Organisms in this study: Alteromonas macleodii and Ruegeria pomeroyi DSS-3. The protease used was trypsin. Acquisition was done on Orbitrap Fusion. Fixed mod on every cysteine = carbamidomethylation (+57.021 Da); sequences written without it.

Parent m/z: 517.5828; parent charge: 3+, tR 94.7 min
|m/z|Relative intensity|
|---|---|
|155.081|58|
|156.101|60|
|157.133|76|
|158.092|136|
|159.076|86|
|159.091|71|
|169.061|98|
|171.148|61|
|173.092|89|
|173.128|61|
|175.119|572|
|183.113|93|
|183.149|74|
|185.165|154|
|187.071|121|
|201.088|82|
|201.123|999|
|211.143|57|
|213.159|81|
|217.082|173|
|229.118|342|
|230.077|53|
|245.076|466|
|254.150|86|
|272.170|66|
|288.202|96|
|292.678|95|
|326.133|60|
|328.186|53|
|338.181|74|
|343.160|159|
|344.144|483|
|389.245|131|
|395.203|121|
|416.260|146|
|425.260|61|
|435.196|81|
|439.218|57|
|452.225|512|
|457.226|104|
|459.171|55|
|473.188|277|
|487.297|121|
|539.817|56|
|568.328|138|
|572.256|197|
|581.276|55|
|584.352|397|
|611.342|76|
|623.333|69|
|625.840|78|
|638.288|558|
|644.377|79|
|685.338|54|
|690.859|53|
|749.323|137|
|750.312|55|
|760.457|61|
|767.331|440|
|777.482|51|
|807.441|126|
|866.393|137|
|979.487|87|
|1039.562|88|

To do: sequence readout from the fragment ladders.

The precursor ion (m/z 517.5828, charge 3+) has a neutral mass of 1549.727 Da.

The y-ion series, read from the C-terminus, with a start of 19.018 (water plus a proton):
y1 175.119: +156.101 = R
y2 338.181: +163.062 = Y
y3 395.203: +57.022 = G
y4 452.225: +57.022 = G
y 638.288: +186.063 = a gap consistent with W, or A + D, or E + G
y 767.331: +129.043 = E
y 866.393: +99.062 = V
y 979.487: +113.094 = L/I
Remainder from the last y ion to MH+: 571.25 = an unread stretch

b series, read from the N-terminus, starting from a proton (1.007):
b2 229.118: +228.111 = a gap consistent with D + L/I, or E + V, or M + P
b3 344.144: +115.026 = D
b4 473.188: +129.044 = E
b5 572.256: +99.068 = V
b6 685.338: +113.082 = L/I

What the steps support is [228.111 Da]DEVLVE[186.063 Da]GGYR; they leave the rest open. Each L may be isoleucine.

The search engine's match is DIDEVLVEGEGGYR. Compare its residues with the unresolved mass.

DI accounts for the 228.111 gap (calc. 228.111).
GE accounts for the 186.063 gap (calc. 186.064).
Peptide mass: 1549.726 Da (calculated).

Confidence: 99%
Identified fragments: 175.119 = y1; 338.181 = y2; 395.203 = y3; 452.225 = y4; 638.288 = y6; 767.331 = y7; 866.393 = y8; 979.487 = y9; 229.118 = b2; 344.144 = b3; 473.188 = b4; 572.256 = b5; 685.338 = b6; 158.092 = y1-NH3; 435.196 = y4-NH3; 749.323 = y7-H2O; 750.312 = y7-NH3; 326.133 = b3-H2O; 201.123 = a2; 159.076 = internal EG-CO; 169.061 = internal EG-H2O; 185.165 = internal VL-CO; 187.071 = internal EG; 213.159 = internal VL; 217.082 = internal DE-CO; 245.076 = internal DE; 457.226 = internal IDEV